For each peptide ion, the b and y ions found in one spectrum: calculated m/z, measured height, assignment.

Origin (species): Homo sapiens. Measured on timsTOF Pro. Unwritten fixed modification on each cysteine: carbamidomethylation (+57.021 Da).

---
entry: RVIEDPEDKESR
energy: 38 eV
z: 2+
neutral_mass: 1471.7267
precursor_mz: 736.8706
mz_array: [975.438, 954.453, 860.411, 613.330, 519.289, 498.303]
intensity_array: [11, 51, 83, 87, 100, 37]
annotation: ["y8", "b8", "y7", "b5", "y4", "b4"]

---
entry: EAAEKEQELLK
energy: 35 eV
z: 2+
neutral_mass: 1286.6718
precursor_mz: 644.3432
mz_array: [1158.636, 1141.573, 1087.599, 1028.490, 1016.562, 915.405, 887.520, 786.363, 759.425, 658.304, 630.382, 529.262, 502.324, 373.281, 272.124, 260.197]
intensity_array: [30, 13, 32, 81, 56, 69, 65, 56, 92, 76, 93, 100, 79, 82, 29, 64]
annotation: ["y10", "b10", "y9", "b9", "y8", "b8", "y7", "b7", "y6", "b6", "y5", "b5", "y4", "y3", "b3", "y2"]

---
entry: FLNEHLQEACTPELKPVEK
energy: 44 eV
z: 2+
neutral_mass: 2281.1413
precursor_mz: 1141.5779
mz_array: [1271.666, 882.447, 754.388, 713.456, 641.304, 600.372, 472.277]
intensity_array: [55, 25, 100, 86, 24, 51, 20]
annotation: ["y11", "b7", "b6", "y6", "b5", "y5", "y4"]

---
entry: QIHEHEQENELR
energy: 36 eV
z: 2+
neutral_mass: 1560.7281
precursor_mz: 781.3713
mz_array: [1320.593, 1183.534, 1145.497, 1054.491, 917.432, 788.390, 774.353, 660.331, 645.310, 531.289, 508.251, 379.209, 288.203]
intensity_array: [13, 13, 44, 60, 100, 47, 97, 70, 11, 30, 14, 51, 43]
annotation: ["y10", "y9", "b9", "y8", "y7", "y6", "b6", "y5", "b5", "y4", "b4", "b3", "y2"]

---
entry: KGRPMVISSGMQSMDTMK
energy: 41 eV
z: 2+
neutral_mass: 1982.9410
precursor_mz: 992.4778
mz_array: [1642.731, 1272.655, 1144.597, 971.399, 840.359, 782.471, 712.300, 494.228, 379.201, 342.225, 278.153]
intensity_array: [14, 46, 26, 64, 31, 12, 65, 65, 64, 30, 100]
annotation: ["y15", "b12", "b11", "y8", "y7", "b7", "y6", "y4", "y3", "b3", "y2"]